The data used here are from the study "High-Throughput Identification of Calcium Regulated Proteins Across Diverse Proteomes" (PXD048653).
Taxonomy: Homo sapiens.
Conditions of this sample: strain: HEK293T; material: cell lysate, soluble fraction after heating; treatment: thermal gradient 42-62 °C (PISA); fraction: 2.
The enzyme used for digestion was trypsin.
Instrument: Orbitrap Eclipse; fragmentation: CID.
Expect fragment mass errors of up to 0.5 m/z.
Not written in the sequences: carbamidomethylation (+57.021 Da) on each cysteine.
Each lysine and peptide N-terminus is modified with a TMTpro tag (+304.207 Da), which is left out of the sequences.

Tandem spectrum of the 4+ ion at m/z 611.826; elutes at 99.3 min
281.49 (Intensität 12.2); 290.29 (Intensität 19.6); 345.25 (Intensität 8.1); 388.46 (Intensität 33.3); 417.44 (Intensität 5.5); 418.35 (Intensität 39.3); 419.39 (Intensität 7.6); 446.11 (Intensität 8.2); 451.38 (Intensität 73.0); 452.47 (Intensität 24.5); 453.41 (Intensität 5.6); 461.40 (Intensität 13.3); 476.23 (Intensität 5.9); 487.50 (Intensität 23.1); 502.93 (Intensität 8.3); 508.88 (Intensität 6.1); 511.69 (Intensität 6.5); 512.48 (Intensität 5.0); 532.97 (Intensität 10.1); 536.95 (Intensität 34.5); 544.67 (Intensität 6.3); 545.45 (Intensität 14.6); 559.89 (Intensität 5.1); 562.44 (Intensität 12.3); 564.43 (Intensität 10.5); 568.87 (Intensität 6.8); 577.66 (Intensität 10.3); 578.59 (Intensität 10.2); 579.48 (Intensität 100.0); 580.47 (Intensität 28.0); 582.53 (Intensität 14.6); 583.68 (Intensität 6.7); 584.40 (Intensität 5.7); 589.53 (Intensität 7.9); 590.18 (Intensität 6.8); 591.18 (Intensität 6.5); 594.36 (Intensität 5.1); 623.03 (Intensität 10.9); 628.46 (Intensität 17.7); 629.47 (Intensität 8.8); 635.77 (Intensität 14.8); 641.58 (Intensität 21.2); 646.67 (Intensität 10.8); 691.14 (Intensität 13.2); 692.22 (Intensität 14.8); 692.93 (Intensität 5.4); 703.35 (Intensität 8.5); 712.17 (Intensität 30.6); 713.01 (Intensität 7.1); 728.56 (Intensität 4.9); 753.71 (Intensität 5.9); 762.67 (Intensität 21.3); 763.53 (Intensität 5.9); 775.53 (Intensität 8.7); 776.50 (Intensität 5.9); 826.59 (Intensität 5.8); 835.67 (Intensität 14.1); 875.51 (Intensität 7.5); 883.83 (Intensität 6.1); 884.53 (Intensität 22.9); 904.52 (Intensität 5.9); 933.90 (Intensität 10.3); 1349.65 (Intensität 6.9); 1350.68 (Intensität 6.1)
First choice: LPLM[+15.9949]ECVQMTQDVQK (confidence 99%)
Modifications: oxidation on M4
Monoisotopic mass: 2443.2770 Da
Backbone bonds with an ion: 10 of 14
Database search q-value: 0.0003
Protein: ATP-dependent 6-phosphofructokinase, platelet type (PFKP, Q01813)
Precursor neutral mass: 2443.275 Da
Residues the ladder does not order: P2-L3, E5-C6, Q11-V13
Fragment assignments: y1 = 451.38 | y2 = 579.48 | y2++ = 290.29 | y5++ = 461.40 | y7++ = 577.66 | y8++ = 641.58 | y9++ = 691.14 | y11++ = 835.67 | b1 = 418.35 | b3 = 628.46 | b4 = 775.53 | b4++ = 388.46 | b6++ = 532.97 | b7++ = 582.53 | b8++ = 646.67 | b9++ = 712.17 | b10++ = 762.67 | b13++ = 933.90 | y2-NH3 = 562.44 | a2 = 487.50 | b1 iso1 = 419.39 | y1 iso1 = 452.47 | y2 iso1 = 580.47 | b3 iso1 = 629.47